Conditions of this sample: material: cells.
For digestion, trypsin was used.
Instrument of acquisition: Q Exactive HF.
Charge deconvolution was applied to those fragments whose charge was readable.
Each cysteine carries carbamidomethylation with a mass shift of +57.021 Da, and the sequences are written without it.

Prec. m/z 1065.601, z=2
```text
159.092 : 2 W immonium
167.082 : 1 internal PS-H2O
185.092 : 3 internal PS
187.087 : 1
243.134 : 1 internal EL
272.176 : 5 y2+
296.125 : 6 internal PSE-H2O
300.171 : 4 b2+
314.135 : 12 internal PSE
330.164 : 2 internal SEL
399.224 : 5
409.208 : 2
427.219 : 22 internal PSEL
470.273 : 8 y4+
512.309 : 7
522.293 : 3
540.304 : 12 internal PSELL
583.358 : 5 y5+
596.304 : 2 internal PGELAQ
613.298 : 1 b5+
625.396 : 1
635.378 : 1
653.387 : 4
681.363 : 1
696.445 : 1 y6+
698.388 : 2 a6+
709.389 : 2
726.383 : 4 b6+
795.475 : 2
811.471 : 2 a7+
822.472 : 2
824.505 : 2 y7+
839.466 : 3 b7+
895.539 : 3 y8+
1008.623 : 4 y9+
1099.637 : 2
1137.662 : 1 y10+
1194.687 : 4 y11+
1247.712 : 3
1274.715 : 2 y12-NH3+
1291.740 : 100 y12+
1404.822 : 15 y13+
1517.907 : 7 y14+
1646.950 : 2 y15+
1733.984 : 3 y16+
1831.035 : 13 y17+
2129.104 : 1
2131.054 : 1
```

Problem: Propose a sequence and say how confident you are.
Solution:
1. LWPSELLPGELAQILPTPR (secure)

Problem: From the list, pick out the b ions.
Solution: b2, b5, b6 and b7.